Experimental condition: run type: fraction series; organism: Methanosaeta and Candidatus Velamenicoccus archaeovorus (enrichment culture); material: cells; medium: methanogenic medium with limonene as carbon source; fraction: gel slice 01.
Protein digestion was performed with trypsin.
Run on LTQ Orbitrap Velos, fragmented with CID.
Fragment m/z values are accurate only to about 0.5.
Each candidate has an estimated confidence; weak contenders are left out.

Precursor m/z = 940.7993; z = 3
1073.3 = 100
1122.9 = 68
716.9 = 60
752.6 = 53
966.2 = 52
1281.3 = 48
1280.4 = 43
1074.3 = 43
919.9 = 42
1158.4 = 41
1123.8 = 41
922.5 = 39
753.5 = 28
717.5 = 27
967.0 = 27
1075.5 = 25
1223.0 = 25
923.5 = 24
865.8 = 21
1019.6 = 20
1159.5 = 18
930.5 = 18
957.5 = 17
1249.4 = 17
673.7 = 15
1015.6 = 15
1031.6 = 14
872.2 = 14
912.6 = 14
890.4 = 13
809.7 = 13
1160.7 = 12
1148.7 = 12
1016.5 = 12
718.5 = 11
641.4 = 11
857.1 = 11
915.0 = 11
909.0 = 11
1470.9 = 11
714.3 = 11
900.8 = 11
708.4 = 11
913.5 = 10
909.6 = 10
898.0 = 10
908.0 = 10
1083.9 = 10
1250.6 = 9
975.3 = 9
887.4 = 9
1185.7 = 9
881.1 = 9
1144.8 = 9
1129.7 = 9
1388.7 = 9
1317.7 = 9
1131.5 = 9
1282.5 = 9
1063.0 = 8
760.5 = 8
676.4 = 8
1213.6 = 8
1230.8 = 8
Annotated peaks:
714.3 y6
716.9 y12++
752.6 y13++ +A
865.8 y15++ +LI
922.5 y16++ +N
966.2 y17++ +S
1015.6 y18++ +V
1073.3 y19++ +D
1122.9 y20++ +V
1158.4 y21++ +A
1223.0 y22++ +E
1280.4 y23++ +D
676.4 b6
890.4 b8 +DV
1388.7 b13
872.2 b8-H2O
1317.7 b12 or y11-H2O
First choice: NM(ox)DEAVDVSNLIAPEHLEILTNNPR (near certain)
Chemical formula: C119H194N34O43S; Intensity explained: 44%; Cleavages seen: 12 of 24; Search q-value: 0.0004; Precursor neutral mass: 2819.376 Da; Residues the ladder does not order: N1-M2, P14-I19, L20-R25